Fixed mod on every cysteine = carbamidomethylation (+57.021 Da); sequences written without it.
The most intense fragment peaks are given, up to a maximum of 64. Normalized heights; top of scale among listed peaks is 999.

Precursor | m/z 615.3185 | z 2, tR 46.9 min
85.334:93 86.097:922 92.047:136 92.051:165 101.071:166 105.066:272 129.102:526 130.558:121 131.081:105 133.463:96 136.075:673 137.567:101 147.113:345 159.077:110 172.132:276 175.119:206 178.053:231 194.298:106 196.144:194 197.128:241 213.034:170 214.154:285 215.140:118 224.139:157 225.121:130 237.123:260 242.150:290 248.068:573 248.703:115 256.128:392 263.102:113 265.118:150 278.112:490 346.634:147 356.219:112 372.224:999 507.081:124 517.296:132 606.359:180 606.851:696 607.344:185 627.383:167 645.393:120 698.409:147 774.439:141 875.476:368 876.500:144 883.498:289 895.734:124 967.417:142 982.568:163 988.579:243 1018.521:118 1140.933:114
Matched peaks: 147.11 = y1, 372.22 = y4, 627.38 = y7, 883.50 = y10, 982.57 = y11, 248.07 = b2, 129.10 = y1-H2O, 86.10 = imm L/I
Candidate peptides:
* SCVANAAALPGAK (secure, 99%)
Molecular formula: C51H88N16O17S
Monoisotopic mass: 1228.6234 Da
Mass error: -0.8 ppm
Explained intensity: 30%
Measured neutral mass: 1228.622 Da
Order taken from the database: S1-C2, A4-A6, A7-L9, P10-A12

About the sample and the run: Sample details: organism: bacterioplankton community (unclassified bacteria); material: seawater, 0.2-3 µm filter fraction (free-living bacteria); setting: coastal North Sea, 1 m depth, spring phytoplankton bloom; time: sampling day 7; time of day: 9 pm (late); fraction: gel slice 20. The proteins had been digested by trypsin. Setup: Q Exactive, HCD.